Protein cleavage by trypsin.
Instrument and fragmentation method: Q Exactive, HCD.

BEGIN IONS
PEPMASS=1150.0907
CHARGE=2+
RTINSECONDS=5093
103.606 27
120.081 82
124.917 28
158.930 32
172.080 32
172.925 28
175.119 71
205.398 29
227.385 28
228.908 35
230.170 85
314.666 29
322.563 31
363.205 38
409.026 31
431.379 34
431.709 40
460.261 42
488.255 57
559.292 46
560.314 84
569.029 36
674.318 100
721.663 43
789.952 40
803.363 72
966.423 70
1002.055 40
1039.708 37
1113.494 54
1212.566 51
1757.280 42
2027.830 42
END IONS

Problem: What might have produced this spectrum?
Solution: (+229.16)-EEADEYFVIVLSDANLSR 99%

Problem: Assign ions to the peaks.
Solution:
mz,ion
120.081,imm(F)
175.119,y1
230.170,intact tag
460.261,a2
488.255,b2
559.292,b3
560.314,y5
674.318,b4
803.363,b5
966.423,b6
1113.494,b7
1212.566,b8

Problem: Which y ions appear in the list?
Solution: y1 and y5.

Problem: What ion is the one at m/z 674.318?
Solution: m/z 674.318 is b4: the first 4 residues (EEAD), charge 1+.